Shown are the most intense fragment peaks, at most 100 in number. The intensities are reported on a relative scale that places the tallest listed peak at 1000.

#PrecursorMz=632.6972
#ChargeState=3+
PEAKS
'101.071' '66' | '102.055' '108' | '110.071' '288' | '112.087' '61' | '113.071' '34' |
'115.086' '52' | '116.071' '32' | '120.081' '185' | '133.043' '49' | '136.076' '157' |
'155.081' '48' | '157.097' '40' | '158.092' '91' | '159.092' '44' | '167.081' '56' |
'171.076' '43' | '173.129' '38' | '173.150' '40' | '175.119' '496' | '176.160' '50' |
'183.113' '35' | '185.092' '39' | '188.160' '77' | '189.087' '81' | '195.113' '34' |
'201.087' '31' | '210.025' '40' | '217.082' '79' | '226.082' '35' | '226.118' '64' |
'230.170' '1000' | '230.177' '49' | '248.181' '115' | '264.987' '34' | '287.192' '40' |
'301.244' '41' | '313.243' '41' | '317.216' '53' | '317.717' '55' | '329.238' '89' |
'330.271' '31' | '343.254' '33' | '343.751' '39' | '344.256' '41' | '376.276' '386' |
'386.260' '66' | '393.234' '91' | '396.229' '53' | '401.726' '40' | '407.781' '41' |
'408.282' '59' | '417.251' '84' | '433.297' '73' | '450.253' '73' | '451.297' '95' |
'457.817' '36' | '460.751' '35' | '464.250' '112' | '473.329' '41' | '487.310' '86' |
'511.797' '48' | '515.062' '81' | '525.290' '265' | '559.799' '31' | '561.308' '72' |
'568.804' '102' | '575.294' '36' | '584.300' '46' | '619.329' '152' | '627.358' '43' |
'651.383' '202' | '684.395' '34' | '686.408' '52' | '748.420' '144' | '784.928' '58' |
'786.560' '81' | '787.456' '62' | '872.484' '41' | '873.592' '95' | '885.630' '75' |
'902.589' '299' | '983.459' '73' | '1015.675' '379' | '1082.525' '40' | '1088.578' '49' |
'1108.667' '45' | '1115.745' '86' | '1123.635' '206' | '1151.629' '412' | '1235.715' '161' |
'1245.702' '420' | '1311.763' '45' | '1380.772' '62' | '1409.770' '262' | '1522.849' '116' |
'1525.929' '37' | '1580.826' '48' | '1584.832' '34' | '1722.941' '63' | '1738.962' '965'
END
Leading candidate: [TMT6plex]-VK[TMT6plex]QVC[Carbamidomethyl]GDYLLSR (confidence 99%)
Theoretical neutral mass: 1895.0704 Da; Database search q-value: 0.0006; From protein: Influenza virus NS1A-binding protein (IVNS1ABP, Q9Y6Y0); Location: 117-128; Observed mass: 1895.070 Da; Order not shown by the fragments: C5-D7, Y8-S11
Identified fragments: 175.119 (y1), 651.383 (y5), 983.459 (y8), 1082.525 (y9), 329.238 (b1), 343.751 (b2++), 407.781 (b3++), 1245.702 (b7), 158.092 (y1-NH3), 301.244 (a1), 786.560 (a3), 101.071 (imm Q), 112.087 (imm R-NH3), 133.043 (imm C(cam)), 136.076 (imm Y), 230.170 (tag ion)

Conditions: Taxonomy: Homo sapiens. Digestion protease: trypsin. Source instrument: Q Exactive HF-X. The software merged each recognised isotope cluster into one peak at charge 1.